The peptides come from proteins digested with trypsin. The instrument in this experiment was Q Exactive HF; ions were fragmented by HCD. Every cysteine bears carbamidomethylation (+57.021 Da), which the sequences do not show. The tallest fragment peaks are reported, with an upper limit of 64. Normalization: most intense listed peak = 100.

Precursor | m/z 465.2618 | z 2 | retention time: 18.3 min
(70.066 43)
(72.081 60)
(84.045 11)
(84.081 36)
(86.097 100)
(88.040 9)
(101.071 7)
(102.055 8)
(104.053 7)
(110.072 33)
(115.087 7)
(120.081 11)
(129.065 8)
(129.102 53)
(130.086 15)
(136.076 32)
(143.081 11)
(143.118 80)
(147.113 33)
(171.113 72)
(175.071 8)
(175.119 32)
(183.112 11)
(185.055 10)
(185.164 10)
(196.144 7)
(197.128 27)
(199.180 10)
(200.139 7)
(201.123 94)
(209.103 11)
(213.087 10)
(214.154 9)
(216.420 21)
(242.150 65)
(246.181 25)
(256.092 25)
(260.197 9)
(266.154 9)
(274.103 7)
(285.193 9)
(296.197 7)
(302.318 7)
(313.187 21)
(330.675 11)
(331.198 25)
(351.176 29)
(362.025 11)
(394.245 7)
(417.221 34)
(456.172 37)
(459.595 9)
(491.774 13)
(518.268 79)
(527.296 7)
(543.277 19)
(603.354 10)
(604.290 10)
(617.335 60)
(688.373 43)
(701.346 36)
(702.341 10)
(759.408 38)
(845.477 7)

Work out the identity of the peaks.
y1 +R: 175.119
y4 +GNA: 417.221
y5 +T: 518.268
y6 +V: 617.335
y7 +A: 688.373
y8 +A: 759.408
b2 +GL: 171.113
b3 +A: 242.150
b4 +A: 313.187
b5-H2O: 394.245
a2: 143.118
a3: 214.154
a4: 285.193
int. AA-CO: 115.087
int. AA: 143.081
int. VT-H2O: 183.112
int. VT: 201.123
imm. V: 72.081
imm. L/I: 86.097

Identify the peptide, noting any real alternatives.
GLAAVTGNAR
Reliability: 0.99

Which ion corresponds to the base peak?
Peak at m/z 86.097, assigned imm. L/I: the immonium ion of leucine or isoleucine.

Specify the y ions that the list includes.
y1, y4, y5, y6, y7 and y8.

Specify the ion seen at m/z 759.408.
m/z: 759.408 | Ion: y8 | Description: the last 8 residues (AAVTGNAR), charge 1+